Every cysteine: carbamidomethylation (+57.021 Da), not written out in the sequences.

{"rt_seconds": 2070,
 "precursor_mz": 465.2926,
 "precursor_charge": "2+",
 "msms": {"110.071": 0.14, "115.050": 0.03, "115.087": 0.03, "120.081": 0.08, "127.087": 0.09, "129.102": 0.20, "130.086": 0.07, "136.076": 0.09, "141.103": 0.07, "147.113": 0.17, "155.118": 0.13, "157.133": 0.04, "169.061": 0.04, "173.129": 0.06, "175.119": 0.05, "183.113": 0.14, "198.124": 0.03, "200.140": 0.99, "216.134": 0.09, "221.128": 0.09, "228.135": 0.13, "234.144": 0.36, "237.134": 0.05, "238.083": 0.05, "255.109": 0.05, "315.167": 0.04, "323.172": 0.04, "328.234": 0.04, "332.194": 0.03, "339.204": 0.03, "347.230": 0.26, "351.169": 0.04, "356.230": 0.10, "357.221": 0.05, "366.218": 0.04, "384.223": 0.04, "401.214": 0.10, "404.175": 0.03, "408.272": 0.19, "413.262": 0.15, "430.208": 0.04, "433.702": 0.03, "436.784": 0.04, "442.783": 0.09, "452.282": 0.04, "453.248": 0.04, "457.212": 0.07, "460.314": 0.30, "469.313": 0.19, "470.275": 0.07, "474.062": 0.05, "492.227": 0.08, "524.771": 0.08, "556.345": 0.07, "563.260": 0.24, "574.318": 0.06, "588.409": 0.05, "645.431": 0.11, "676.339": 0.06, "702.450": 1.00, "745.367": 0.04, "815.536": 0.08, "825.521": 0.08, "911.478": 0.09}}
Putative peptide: NIK[+114.0429]IISK
Match probability: 99%
Lower-ranked matches: none
Molecular formula: C41H76N12O12
Calculated monoisotopic mass: 928.5706 Da
Precursor error: +0.1 ppm
Matched intensity: 58%
Bonds covered: 6 of 6
Taxon: Mus musculus
Neutral mass: 928.571 Da
Annotated peaks: 129.102 (y1-H2O), 130.086 (y1-NH3), 147.113 (y1), 200.140 (a2), 216.134 (y2-H2O), 228.135 (b2), 234.144 (y2), 328.234 (internal IK[+114.0429]-CO), 347.230 (y3), 356.230 (internal IK[+114.0429]), 408.272 (y6^2), 453.248 (b3-NH3), 460.314 (y4), 469.313 (internal IK[+114.0429]I), 470.275 (b3), 556.345 (internal K[+114.0429]IIS), 702.450 (y5), 815.536 (y6)

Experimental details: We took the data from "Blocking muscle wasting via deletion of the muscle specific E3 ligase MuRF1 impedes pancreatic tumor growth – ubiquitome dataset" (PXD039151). Sample organism: Mus musculus. Experimental condition: material: tibialis anterior muscle (pooled); extract: diGly (K-ε-GG) ubiquitin remnant peptide enrichment. Digestion protease: trypsin. How were the spectra acquired? On Orbitrap Fusion Lumos, using HCD.